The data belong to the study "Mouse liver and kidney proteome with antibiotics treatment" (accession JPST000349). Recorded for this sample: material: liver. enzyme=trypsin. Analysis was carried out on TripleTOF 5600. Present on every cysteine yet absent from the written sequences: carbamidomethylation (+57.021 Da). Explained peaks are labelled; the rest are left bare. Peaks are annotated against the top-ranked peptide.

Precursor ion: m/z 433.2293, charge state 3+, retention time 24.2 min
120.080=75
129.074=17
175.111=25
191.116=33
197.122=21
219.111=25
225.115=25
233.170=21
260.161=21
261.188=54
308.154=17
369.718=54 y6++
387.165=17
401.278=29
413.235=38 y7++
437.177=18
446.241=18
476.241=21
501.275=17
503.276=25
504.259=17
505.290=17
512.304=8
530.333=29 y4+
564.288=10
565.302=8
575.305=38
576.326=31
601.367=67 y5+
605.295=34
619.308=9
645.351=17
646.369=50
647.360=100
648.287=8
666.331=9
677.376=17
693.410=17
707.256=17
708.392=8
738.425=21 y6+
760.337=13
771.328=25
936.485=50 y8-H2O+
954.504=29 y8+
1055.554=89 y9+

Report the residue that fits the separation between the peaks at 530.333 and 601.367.
The observed gap, 71.034, agrees with the residue mass of alanine (A), 71.037.

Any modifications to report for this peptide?
No modifications to list.

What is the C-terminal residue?
The residue is arginine (R).

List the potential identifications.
{"ELTESHAEIIR": 0.99}

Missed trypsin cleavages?
Count: 0.

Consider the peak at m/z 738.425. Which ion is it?
mz=738.425; ion=y6+; description=the last 6 residues (HAEIIR), charge 1+

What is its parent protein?
ABC-type organic anion transporter ABCA8B (Abca8b, Q8K440), residues 115 to 125.